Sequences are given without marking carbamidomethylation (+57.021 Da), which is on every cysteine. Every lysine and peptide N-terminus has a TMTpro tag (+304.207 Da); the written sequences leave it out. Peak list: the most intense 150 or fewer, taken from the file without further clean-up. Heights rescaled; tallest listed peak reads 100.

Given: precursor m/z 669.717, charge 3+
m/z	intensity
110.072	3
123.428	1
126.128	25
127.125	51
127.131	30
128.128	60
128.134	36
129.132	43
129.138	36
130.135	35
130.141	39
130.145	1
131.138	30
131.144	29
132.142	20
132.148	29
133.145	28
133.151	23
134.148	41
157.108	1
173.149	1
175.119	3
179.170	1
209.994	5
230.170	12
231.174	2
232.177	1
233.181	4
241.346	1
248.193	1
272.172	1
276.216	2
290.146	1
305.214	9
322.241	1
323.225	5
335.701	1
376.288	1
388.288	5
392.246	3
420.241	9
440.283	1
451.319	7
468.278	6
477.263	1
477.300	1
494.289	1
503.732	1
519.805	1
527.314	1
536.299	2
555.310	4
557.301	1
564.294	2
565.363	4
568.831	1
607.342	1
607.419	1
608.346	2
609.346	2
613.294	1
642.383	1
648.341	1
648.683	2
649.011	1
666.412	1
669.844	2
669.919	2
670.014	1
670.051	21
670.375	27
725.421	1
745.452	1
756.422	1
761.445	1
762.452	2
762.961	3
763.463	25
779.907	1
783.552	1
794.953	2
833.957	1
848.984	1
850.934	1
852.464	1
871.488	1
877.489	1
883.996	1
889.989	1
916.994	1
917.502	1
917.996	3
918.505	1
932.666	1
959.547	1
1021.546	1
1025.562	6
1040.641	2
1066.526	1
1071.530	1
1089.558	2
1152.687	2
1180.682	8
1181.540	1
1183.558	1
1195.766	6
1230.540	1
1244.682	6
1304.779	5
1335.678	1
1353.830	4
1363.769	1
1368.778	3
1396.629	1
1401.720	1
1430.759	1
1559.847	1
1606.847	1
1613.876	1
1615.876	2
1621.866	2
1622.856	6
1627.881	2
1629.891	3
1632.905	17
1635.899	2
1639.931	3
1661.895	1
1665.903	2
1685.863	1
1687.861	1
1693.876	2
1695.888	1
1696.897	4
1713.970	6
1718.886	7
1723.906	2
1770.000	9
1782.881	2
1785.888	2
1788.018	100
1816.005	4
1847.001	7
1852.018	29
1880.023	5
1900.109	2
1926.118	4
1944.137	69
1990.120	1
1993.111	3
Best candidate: DGSM[+15.9949]TKPTNK (90%)
Monoisotopic mass: 2006.1288 Da
Backbone bonds with an ion: 8 of 9
Taxon: Python bivittatus
Peak labels:
451.319	y1
565.363	y2
666.412	y3
763.463	y4
1195.766	y5
420.241	b1
477.263	b2
564.294	b3
1244.682	b6
745.452	y4-H2O
1180.682	b6-CH4SO
392.246	a1
536.299	a3
305.214	intact tag
126.128	reporter ion
127.125	reporter ion
127.131	reporter ion
128.128	reporter ion
128.134	reporter ion
129.132	reporter ion
129.138	reporter ion
130.135	reporter ion
130.141	reporter ion
130.145	reporter ion
131.138	reporter ion
131.144	reporter ion
132.142	reporter ion
132.148	reporter ion
133.145	reporter ion
133.151	reporter ion
134.148	reporter ion

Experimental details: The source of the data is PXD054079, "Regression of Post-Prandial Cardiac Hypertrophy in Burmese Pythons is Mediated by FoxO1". Sampled organism(s): Python bivittatus. Sample details: material: heart ventricle tissue; mixed: pooled feeding timepoints (TMT multiplex). The enzyme used for digestion was trypsin. The mass spectrometer used for acquisition was Q Exactive HF-X. Fragments with a clear isotope pattern were recalculated as singly charged ions.